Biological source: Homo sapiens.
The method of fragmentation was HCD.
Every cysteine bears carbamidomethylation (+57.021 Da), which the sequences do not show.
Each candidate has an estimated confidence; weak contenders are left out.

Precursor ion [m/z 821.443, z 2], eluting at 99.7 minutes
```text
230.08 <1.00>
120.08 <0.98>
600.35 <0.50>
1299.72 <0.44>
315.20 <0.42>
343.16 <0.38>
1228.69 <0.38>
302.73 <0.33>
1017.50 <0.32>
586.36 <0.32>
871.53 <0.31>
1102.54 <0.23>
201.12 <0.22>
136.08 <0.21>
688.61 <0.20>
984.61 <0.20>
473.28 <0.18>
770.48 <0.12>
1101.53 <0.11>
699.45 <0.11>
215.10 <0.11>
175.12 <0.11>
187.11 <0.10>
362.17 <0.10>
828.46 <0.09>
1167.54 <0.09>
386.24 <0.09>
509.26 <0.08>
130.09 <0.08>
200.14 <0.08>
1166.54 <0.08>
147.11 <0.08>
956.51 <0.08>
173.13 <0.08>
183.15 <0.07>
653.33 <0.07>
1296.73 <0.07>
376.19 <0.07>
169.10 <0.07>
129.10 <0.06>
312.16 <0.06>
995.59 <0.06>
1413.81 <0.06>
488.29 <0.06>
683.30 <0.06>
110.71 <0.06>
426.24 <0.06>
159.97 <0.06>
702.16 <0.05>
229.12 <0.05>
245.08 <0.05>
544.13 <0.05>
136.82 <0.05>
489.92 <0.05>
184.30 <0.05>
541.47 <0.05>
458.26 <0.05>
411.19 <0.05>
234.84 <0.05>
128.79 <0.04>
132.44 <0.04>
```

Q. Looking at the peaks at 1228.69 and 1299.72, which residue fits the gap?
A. They sit 71.03 apart, and that matches alanine (A) (residue mass 71.04).

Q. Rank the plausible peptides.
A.
1) DNLADELTAILSAPAK [99%]

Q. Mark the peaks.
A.
* 129.10 = y_1-18
* 130.09 = y_1-17
* 147.11 = y_1
* 169.10 = int. AP
* 200.14 = y_2-18
* 201.12 = y_2-17
* 230.08 = b_2
* 245.08 = int. DE
* 315.20 = y_3
* 343.16 = b_3
* 386.24 = y_4
* 473.28 = y_5
* 586.36 = y_6
* 699.45 = y_7
* 770.48 = y_8
* 871.53 = y_9
* 984.61 = y_10
* 1228.69 = y_12
* 1299.72 = y_13